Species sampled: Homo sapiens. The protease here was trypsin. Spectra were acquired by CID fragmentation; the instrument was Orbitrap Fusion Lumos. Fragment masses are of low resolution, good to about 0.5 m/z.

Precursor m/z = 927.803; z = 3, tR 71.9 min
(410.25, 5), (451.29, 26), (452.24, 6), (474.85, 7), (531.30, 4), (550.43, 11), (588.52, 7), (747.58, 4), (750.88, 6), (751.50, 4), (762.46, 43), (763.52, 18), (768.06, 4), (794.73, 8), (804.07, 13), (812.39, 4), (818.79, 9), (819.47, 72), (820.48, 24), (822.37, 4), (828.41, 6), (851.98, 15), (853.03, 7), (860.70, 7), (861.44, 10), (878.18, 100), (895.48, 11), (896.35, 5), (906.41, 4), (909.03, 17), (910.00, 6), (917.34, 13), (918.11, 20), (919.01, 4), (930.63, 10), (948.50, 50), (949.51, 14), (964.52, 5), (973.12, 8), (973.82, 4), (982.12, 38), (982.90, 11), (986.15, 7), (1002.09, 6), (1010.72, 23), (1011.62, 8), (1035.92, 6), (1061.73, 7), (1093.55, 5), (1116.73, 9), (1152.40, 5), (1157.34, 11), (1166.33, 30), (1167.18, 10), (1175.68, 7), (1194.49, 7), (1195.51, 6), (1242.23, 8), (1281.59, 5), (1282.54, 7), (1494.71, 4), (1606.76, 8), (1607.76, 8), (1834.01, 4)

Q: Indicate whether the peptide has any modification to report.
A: Yes. What should be reported: a TMTpro tag on K23.

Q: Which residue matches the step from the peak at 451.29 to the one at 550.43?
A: The residue matching the gap of 99.14 is valine (V), residue mass 99.07.

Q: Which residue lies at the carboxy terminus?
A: Lysine, i.e. K.

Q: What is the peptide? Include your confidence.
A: VEAPSLDVHMDSPDINIEGPDVK[+304.2071]
ID confidence: 99%

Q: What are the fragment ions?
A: 819.47: y_5; 948.50: y_6 or b_9; 762.46: y_4; 982.12: b_18 2+; 1166.33: b_22 2+; 451.29: y_1; 820.48: y_5 isotope; 1010.72: b_19 2+; 763.52: y_4 isotope; 917.34: b_17 2+ or y_14 2+; 804.07: b_15 2+; 1157.34: b_22-H2O 2+ or b_22-NH3 2+; 550.43: y_2; 1116.73: b_21 2+; 1607.76: b_15 isotope; 794.73: y_12 2+ or b_15-H2O 2+; 1606.76: b_15; 973.12: b_18-H2O 2+; 1175.68: y_8; 1061.73: y_7; 986.15: y_15 2+; 1194.49: b_11; 750.88: y_11 2+; 452.24: y_1 isotope; 1281.59: b_12; 410.25: y_5 2+; 747.58: b_14 2+